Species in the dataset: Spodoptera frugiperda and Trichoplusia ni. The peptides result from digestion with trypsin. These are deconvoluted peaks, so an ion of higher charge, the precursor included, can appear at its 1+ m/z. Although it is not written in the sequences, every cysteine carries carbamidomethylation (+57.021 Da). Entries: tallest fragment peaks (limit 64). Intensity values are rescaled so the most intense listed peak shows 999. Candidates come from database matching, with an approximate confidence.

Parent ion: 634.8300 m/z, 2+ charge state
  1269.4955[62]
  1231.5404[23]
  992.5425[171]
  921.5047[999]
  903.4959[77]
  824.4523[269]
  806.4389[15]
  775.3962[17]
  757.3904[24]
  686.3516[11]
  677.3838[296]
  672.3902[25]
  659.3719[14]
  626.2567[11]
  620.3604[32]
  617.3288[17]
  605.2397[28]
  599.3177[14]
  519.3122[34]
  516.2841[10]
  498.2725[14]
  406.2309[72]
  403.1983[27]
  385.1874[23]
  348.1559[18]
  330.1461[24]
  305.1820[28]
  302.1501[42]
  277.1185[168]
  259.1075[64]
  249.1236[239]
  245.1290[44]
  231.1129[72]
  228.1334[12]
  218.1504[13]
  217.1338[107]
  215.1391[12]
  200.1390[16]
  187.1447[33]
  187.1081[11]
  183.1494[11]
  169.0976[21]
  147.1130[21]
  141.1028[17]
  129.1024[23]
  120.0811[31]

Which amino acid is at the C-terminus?
It is lysine (K).

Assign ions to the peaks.
F immonium: 120.0811
y1-H2O: 129.1024
int. AP-CO: 141.1028
y1: 147.1130
int. AP: 169.0976
int. TI-CO: 187.1447
y2-H2O: 200.1390
int. TI: 215.1391
int. PF-CO: 217.1338
y2: 218.1504
int. PF: 245.1290
a2: 249.1236
b2-H2O: 259.1075
b2: 277.1185
int. PFG: 302.1501
y3: 305.1820
b3-H2O: 330.1461
b3: 348.1559
int. PFGT: 403.1983
y4: 406.2309
int. PFGTI: 516.2841
y5: 519.3122
int. PFGTIT: 617.3288
y6: 620.3604
y7-H2O: 659.3719
y7: 677.3838
y8-H2O: 806.4389
y8: 824.4523
y9-H2O: 903.4959
y9: 921.5047
y10: 992.5425

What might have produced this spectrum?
{"EFAPFGTITSAK": "99%"}

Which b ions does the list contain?
b2 and b3.